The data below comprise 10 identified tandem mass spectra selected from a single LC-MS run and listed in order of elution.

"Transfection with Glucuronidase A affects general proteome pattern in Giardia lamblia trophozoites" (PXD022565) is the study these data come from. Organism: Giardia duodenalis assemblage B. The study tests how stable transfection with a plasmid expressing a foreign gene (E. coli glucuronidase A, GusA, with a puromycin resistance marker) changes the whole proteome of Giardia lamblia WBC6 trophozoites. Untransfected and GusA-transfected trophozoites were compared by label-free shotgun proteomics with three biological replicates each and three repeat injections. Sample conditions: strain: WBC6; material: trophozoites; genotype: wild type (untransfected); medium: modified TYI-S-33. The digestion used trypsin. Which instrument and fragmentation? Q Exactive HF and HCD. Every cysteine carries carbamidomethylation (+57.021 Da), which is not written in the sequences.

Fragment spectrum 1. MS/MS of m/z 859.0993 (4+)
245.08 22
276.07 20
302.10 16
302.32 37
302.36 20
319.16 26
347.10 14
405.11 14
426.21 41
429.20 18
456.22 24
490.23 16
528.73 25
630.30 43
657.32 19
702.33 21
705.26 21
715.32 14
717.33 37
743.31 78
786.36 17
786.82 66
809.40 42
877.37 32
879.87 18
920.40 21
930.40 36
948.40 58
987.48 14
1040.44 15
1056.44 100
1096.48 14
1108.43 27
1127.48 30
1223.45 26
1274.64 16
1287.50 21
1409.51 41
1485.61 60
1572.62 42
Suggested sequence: RGPDGFSCACDEGYTSVSPTCAPDECVHDGK at M+2
Confidence: firm, 99%
Competing matches: -
Molecular formula: C138H207N41O54S4
Explained intensity: 80%
Bonds covered: 19 of 30
Peak labels:
  319.16 y_3
  456.22 y_4
  715.32 y_6
  1056.44 y_9
  528.73 y_9(2+)
  1127.48 y_10
  1287.50 y_11
  1485.61 y_13
  743.31 y_13(2+)
  1572.62 y_14
  786.82 y_14(2+)
  879.87 y_16(2+)
  930.40 y_17(2+)
  1040.44 y_19(2+)
  426.21 b_4
  630.30 b_6
  717.33 b_7
  877.37 b_8
  948.40 b_9
  1108.43 b_10
  1223.45 b_11
  1409.51 b_13
  705.26 b_13(2+)
  920.40 a_9
  245.08 int(DE)
  276.07 int(CD)
  302.10 int(DEG)
  347.10 int(ACD)

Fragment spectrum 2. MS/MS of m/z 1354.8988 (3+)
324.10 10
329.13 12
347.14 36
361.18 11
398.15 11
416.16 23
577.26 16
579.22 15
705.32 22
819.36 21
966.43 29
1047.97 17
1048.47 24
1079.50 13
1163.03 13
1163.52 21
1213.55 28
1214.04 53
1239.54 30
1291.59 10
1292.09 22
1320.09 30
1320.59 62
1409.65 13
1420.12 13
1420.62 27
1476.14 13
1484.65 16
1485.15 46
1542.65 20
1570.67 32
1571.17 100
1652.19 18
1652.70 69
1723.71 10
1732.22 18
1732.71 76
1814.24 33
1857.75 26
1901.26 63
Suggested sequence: CVSSYCYGDEEAGGVTTERPCSGQ(deam)GICIFNGASEADR at M+2
Confidence: good, 90%
Competing matches: -
Molecular formula: C164H250N48O65S4
Explained intensity: 82%
Bonds covered: 22 of 36
Peak labels:
  361.18 y_3
  577.26 y_5
  705.32 y_7
  819.36 y_8
  966.43 y_9
  1079.50 y_10
  1239.54 y_11
  1409.65 y_13
  1048.47 y_19(2+)
  1163.52 y_21(2+)
  1214.04 y_22(2+)
  1292.09 y_24(2+)
  1320.59 y_25(2+)
  1420.62 y_27(2+)
  1485.15 y_28(2+)
  1542.65 y_29(2+)
  1571.17 y_30(2+)
  1652.70 y_31(2+)
  1732.71 y_32(2+)
  1814.24 y_33(2+)
  1857.75 y_34(2+)
  1901.26 y_35(2+)
  347.14 b_3
  1476.14 y_28-18(2+)
  1723.71 y_32-18(2+)
  329.13 b_3-18
  416.16 b_4-18
  579.22 b_5-18
  324.10 int(YC)

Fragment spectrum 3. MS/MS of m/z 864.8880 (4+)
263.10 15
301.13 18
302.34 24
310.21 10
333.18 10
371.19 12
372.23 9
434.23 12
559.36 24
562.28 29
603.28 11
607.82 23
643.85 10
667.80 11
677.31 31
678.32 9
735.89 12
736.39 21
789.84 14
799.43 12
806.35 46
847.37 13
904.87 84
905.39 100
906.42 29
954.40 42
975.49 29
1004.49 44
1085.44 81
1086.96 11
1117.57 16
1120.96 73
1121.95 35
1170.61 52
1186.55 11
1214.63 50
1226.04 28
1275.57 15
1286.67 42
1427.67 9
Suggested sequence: RREEYTPSADEEDDDVFDAPLVVEDGATGEK at M+2
Confidence: firm, 99%
Competing matches: -
Molecular formula: C145H220N38O60
Explained intensity: 57%
Bonds covered: 15 of 30
Peak labels:
  333.18 y_3
  434.23 y_4
  562.28 y_6
  677.31 y_7
  806.35 y_8
  1004.49 y_10
  1117.57 y_11
  1214.63 y_12
  607.82 y_12(2+)
  603.28 b_10(2+)
  667.80 b_11(2+)
  789.84 b_13(2+)
  904.87 b_15(2+)
  954.40 b_16(2+)
  1085.44 b_18(2+)
  1120.96 b_19(2+)
  1226.04 b_21(2+)
  1275.57 b_22(2+)
  263.10 int(FD)
  310.21 int(PLV)

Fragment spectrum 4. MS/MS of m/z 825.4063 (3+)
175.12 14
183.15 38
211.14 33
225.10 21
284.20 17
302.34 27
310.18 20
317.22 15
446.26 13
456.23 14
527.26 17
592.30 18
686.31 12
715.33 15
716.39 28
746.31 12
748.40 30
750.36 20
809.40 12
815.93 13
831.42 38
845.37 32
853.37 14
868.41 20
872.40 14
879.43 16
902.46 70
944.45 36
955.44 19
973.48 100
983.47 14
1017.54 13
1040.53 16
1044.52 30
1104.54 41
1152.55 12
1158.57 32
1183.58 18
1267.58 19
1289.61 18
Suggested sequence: KHEGSFWTPLMNAAADGNVEAVK at M+2
Confidence: firm, 99%
Competing matches: -
Molecular formula: C109H166N30O34S
Explained intensity: 57%
Bonds covered: 11 of 22
Peak labels:
  317.22 y_3
  446.26 y_4
  716.39 y_7
  831.42 y_8
  902.46 y_9
  973.48 y_10
  1044.52 y_11
  1158.57 y_12
  1289.61 y_13
  686.31 b_6
  872.40 b_7
  1183.58 b_10
  592.30 b_10(2+)
  750.36 b_13(2+)
  955.44 b_8-18
  183.15 int(PL-28)
  211.14 int(PL)
  456.23 int(PLMN)
  527.26 int(PLMNA)

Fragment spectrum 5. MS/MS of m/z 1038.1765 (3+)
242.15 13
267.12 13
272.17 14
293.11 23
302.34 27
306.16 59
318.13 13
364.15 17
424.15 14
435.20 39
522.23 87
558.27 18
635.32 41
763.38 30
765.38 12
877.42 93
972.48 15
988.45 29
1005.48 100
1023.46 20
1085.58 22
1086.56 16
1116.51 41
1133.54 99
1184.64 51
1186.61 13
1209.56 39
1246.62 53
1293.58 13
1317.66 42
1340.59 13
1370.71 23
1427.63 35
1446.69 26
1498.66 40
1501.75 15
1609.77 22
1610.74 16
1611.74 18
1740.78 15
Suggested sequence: LKELEMNNLVWMYEALQQNQLSEMR at M+2
Confidence: firm, 99%
Competing matches: -
Molecular formula: C135H216N36O42S3
Explained intensity: 75%
Bonds covered: 15 of 24
Peak labels:
  306.16 y_2
  435.20 y_3
  522.23 y_4
  635.32 y_5
  763.38 y_6
  877.42 y_7
  1005.48 y_8
  1133.54 y_9
  1246.62 y_10
  1317.66 y_11
  1446.69 y_12
  1609.77 y_13
  972.48 b_8
  1184.64 b_10
  1370.71 b_11
  1501.75 b_12
  988.45 y_8-17
  1116.51 y_9-17
  558.27 y_9-18(2+)
  242.15 int(LQ)
  293.11 int(YE)
  318.13 int(WM)
  364.15 int(YEA)
  424.15 int(MYE)

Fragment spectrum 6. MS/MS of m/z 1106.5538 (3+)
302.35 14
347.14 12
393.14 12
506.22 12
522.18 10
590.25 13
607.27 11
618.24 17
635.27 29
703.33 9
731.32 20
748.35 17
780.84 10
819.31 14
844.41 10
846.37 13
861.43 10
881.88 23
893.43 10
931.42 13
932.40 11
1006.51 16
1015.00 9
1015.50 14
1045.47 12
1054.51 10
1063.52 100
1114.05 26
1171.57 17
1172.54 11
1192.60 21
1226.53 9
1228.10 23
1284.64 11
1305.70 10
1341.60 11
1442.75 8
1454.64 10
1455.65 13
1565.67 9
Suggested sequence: IEDNYLIIDTPPGTSDEHLSVINMLSAAMR at M+2
Confidence: good, 90%
Competing matches: -
Molecular formula: C143H231N37O49S2
Explained intensity: 64%
Bonds covered: 11 of 29
Peak labels:
  893.43 y_8
  1006.51 y_9
  1305.70 y_12
  1442.75 y_13
  1015.00 y_19(2+)
  1063.52 y_20(2+)
  1114.05 y_21(2+)
  1171.57 y_22(2+)
  1228.10 y_23(2+)
  1284.64 y_24(2+)
  635.27 b_5
  748.35 b_6
  861.43 b_7
  1054.51 y_20-18(2+)
  618.24 b_5-17
  731.32 b_6-17
  844.41 b_7-17
  607.27 a_5
  393.14 int(DNY)
  506.22 int(DNYL)
  522.18 int(EDNY)
  1015.50 y_19(2+) 13C

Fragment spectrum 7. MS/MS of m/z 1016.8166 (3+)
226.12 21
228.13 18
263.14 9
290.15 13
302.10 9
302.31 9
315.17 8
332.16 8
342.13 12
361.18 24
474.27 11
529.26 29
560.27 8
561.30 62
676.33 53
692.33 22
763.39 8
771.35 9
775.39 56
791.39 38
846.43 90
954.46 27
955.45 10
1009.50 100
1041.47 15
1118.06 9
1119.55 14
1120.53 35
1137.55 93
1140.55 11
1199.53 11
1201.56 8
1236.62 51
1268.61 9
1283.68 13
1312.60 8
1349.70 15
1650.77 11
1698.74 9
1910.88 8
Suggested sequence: DKADVYVYSVQEGDELVQYAVDSIADR at M+1
Confidence: good, 95%
Competing matches: -
Molecular formula: C133H203N33O49
Explained intensity: 89%
Bonds covered: 20 of 26
Peak labels:
  290.15 y_2
  361.18 y_3
  474.27 y_4
  561.30 y_5
  676.33 y_6
  775.39 y_7
  846.43 y_8
  1009.50 y_9
  1137.55 y_10
  1236.62 y_11
  1349.70 y_12
  1650.77 y_15
  315.17 b_3
  529.26 b_5
  692.33 b_6
  791.39 b_7
  954.46 b_8
  1041.47 b_9
  1140.55 b_10
  1268.61 b_11
  1698.74 b_15
  1910.88 b_17
  1119.55 y_10-18
  1120.53 y_10-17
  560.27 y_10-18(2+)
  226.12 b_2-18
  228.13 int(VQ)
  263.14 int(VY)
  302.10 int(EGD)

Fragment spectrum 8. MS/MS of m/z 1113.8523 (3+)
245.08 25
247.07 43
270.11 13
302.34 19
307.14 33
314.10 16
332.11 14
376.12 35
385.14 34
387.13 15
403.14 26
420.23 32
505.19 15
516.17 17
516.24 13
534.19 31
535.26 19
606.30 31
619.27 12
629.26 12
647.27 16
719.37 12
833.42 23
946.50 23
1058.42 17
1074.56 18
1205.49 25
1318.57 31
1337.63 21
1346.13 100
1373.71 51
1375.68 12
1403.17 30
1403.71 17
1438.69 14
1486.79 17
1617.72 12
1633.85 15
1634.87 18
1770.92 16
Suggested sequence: MDESALPEYDEWTHFIGELQLNIADLCK at M+2
Confidence: firm, 99%
Competing matches: -
Molecular formula: C148H221N35O49S2
Explained intensity: 69%
Bonds covered: 15 of 27
Peak labels:
  307.14 y_2
  420.23 y_3
  606.30 y_5
  719.37 y_6
  833.42 y_7
  946.50 y_8
  1074.56 y_9
  1373.71 y_12
  1486.79 y_13
  1633.85 y_14
  1770.92 y_15
  1346.13 y_22(2+)
  247.07 b_2
  376.12 b_3
  534.19 b_5
  647.27 b_6
  1337.63 y_22-17(2+)
  516.17 b_5-18
  629.26 b_6-18
  619.27 a_6
  245.08 int(DE)
  314.10 int(DES-18)
  332.11 int(DES)
  403.14 int(DESA)
  505.19 int(PEYD)

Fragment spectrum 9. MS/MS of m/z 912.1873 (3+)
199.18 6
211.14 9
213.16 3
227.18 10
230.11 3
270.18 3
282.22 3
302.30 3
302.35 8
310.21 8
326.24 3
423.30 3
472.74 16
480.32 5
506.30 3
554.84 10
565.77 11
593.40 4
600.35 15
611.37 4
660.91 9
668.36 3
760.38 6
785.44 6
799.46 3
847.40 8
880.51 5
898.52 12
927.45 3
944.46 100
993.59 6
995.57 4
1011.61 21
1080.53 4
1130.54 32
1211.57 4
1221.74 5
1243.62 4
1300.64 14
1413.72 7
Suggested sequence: LLVTQTELLPLVLGIWPSCPSLQR at M+1
Confidence: firm, 99%
Competing matches: -
Molecular formula: C126H209N31O34S
Explained intensity: 85%
Bonds covered: 14 of 23
Peak labels:
  600.35 y_5
  760.38 y_6
  847.40 y_7
  944.46 y_8
  472.74 y_8(2+)
  1130.54 y_9
  565.77 y_9(2+)
  1243.62 y_10
  1300.64 y_11
  1413.72 y_12
  227.18 b_2
  326.24 b_3
  785.44 b_7
  898.52 b_8
  1011.61 b_9
  1221.74 b_11
  927.45 y_8-17
  880.51 b_8-18
  993.59 b_9-18
  199.18 a_2
  211.14 int(LP)
  213.16 int(LV)
  230.11 int(TQ)
  270.18 int(VLG)
  310.21 int(PLV)
  423.30 int(LPLV)
  480.32 int(PLVLG)
  593.40 int(PLVLGI)

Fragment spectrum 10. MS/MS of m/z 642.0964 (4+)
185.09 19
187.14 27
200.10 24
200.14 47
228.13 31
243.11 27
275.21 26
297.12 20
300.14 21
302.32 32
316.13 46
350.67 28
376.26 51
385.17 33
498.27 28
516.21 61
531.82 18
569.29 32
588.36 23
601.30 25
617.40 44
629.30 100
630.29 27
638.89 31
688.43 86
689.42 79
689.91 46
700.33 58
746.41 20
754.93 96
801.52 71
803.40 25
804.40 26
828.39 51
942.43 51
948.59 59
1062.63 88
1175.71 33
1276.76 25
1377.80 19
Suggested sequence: MPASEIAQNIMTTLNFLATQLKK at M+2
Confidence: firm, 98%
Competing matches: -
Molecular formula: C113H191N29O34S2
Explained intensity: 76%
Bonds covered: 16 of 22
Peak labels:
  275.21 y_2
  617.40 y_5
  688.43 y_6
  801.52 y_7
  948.59 y_8
  1062.63 y_9
  531.82 y_9(2+)
  1175.71 y_10
  588.36 y_10(2+)
  1276.76 y_11
  638.89 y_11(2+)
  1377.80 y_12
  689.42 y_12(2+)
  754.93 y_13(2+)
  300.14 b_3
  516.21 b_5
  629.30 b_6
  700.33 b_7
  828.39 b_8
  942.43 b_9
  746.41 y_13-17(2+)
  200.10 int(AQ)
  200.14 int(NI-28)
  228.13 int(NI)
  243.11 int(QN)
  385.17 int(PASE)
  569.29 int(PASEIA)